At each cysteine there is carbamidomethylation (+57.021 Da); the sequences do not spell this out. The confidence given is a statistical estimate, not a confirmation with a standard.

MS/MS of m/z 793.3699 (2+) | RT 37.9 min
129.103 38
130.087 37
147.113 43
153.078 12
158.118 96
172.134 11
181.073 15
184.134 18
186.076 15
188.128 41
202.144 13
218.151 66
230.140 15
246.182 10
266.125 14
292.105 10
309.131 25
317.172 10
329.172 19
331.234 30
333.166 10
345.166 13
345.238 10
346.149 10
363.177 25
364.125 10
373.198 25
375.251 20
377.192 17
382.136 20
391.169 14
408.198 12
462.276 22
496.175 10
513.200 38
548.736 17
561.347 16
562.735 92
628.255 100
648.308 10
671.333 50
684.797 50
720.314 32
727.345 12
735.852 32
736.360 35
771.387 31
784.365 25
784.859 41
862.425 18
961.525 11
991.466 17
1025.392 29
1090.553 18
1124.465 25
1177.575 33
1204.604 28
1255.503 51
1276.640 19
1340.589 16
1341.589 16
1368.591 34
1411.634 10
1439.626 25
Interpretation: DEHNEERDVMLAK
Estimated probability: 0.99
Close rivals: none
Formula: C64H104N20O25S
Monoisotopic mass: 1584.7202 Da
Source protein: DNA replication licensing factor MCM5 (MCM5, P33992)
Residues the ladder does not order: E6-D8
Matched peaks:
ion	m/z
y1-H2O	129.103
y1-NH3	130.087
y1	147.113
y2	218.151
y3	331.234
b3-H2O	364.125
b3	382.136
y4	462.276
b4	496.175
b8^2	513.200
y5	561.347
b9^2	562.735
b10^2	628.255
y11^2	671.333
b11^2	684.797
b12^2	720.314
y12-NH3^2	727.345
y12^2	735.852
y12^2 13C	736.360
p-H2O^2	784.365
p-NH3^2	784.859
y8	961.525
b8	1025.392
y9	1090.553
b9	1124.465
y10	1204.604
b10	1255.503
a11	1340.589
a11 13C	1341.589
b11	1368.591
a12	1411.634
b12	1439.626

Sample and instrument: The sample was prepared from Homo sapiens. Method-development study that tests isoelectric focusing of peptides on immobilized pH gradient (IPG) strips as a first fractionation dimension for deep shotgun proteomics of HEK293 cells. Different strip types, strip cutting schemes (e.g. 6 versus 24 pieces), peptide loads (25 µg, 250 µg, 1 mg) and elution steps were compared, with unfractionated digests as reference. Sample details: run type: fraction series; strain: HEK293; material: cells; dose: 250 µg peptide; fraction: 02. Proteins were subjected to digestion with trypsin. Precursor fragmentation: HCD.